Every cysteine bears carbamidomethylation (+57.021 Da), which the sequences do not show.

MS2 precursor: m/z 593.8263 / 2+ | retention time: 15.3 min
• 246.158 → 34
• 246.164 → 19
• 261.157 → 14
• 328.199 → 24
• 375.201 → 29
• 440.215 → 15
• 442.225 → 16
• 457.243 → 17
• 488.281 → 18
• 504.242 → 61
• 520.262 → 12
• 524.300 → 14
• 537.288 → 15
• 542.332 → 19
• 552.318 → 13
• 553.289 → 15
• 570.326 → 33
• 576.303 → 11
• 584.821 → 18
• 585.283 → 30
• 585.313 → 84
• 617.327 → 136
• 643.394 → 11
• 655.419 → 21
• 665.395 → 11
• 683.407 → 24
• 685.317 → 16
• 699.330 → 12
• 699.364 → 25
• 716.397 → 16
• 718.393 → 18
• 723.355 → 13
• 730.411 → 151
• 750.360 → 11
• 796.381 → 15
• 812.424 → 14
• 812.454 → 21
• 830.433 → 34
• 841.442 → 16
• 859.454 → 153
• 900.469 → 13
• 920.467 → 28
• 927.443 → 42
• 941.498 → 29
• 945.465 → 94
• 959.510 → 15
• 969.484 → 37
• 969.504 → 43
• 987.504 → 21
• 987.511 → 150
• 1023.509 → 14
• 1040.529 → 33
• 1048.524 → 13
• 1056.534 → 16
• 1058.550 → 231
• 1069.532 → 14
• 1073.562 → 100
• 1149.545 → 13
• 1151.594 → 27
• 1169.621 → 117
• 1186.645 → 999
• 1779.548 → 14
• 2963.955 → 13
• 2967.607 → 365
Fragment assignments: {"246.158": "y2", "328.199": "b3", "375.201": "y3", "440.215": "b4-NH3", "457.243": "b4", "504.242": "y4", "542.332": "a5", "552.318": "b5-H2O", "570.326": "b5", "584.821": "prec-H2O++", "585.313": "prec-NH3++", "617.327": "y5", "655.419": "a6", "665.395": "b6-H2O", "683.407": "b6", "730.411": "y6", "812.454": "b7", "841.442": "y7-H2O", "859.454": "y7", "941.498": "b8", "969.504": "y8-H2O", "987.511": "y8", "1058.550": "y9", "1186.645": "prec"}
Peptide matches:
1. KAQELIEEAR: 0.65
2. KAQEIIEEAR: 0.35
The I/L forms fit the peaks equally well.

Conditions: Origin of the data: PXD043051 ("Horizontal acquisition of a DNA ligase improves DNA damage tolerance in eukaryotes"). Sampled organism(s): Adineta vaga. Sample details: material: whole animal soluble protein extract. The digest was prepared with trypsin. MS/MS acquired on timsTOF Pro.